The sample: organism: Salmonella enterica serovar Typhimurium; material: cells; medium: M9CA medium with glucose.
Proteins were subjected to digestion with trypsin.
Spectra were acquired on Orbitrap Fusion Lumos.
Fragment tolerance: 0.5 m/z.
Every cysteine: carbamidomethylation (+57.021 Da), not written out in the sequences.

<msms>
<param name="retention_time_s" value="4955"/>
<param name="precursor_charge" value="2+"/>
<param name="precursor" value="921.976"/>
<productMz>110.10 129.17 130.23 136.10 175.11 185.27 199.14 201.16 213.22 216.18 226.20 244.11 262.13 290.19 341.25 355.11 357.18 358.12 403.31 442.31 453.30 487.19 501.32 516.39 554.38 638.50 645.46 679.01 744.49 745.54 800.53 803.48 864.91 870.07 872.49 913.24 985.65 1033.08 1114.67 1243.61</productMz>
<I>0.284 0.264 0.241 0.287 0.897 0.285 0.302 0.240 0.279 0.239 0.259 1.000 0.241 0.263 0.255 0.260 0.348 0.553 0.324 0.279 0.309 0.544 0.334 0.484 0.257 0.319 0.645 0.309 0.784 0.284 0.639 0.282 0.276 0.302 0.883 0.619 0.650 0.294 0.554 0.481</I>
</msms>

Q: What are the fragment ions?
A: 175.11: y1, 290.19: y2, 403.31: y3, 516.39: y4, 645.46: y5, 744.49: y6, 872.49: y7, 985.65: y8, 1114.67: y9, 1243.61: y10, 679.01: y11^2+, 800.53: y13^2+, 864.91: y14^2+, 244.11: b2, 358.12: b3, 487.19: b4, 226.20: b2-H2O, 341.25: b3-NH3, 216.18: a2, 913.24: precursor-H2O^2+, 745.54: y6 isotope

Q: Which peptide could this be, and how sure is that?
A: NENELEEIKVELIDR
Certainty: 99%

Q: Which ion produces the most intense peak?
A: The peak at m/z 244.11 is the ion b2, which here means the first 2 residues (NE), charge 1+.